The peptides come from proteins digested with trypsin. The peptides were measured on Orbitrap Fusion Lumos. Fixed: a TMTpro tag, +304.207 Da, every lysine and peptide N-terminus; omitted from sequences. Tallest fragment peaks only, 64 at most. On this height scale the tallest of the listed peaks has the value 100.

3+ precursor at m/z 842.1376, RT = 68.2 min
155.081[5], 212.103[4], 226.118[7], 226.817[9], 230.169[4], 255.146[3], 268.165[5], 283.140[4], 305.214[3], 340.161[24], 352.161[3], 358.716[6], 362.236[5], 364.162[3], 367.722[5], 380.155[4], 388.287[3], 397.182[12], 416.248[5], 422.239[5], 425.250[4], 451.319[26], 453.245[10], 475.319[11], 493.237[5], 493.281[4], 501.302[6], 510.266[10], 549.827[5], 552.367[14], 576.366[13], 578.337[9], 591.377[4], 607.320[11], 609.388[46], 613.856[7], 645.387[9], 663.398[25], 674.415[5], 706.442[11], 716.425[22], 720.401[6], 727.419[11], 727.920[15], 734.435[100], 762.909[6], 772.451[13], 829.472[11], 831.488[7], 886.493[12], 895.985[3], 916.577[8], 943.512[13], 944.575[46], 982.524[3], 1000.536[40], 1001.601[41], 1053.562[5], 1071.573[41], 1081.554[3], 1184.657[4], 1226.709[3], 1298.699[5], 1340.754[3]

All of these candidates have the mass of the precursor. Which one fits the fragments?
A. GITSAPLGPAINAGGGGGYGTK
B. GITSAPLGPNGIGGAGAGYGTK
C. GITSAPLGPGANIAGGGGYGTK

Option: C; peptide: GITSAPLGPGANIAGGGGYGTK. Matched b and y ions stand at 17 for A, 14 for B and 22 for C.

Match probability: 99%
Peak assignments: 155.081 = internal GP, 212.103 = internal GPG, 226.118 = internal PGA, 268.165 = internal PLG, 283.140 = internal GPGA, 305.214 = tag ion, 340.161 = internal PGAN, 362.236 = b1+, 422.239 = internal PLGPG, 451.319 = y1+, 453.245 = internal PGANI, 475.319 = b2+, 552.367 = y2+, 576.366 = b3+, 591.377 = y3-H2O+, 609.388 = y3+, 645.387 = b4-H2O+, 663.398 = b4+, 706.442 = a5+, 716.425 = b5-H2O+, 734.435 = b5+, 772.451 = y4+, 829.472 = y5+, 831.488 = b6+, 886.493 = y6+, 895.985 = y17++, 916.577 = a7+, 943.512 = y7+, 944.575 = b7+, 982.524 = y8-H2O+, 1000.536 = y8+, 1001.601 = b8+, 1053.562 = y9-H2O+, 1071.573 = y9+, 1184.657 = y10+, 1226.709 = b11+, 1298.699 = y11+, 1340.754 = b12+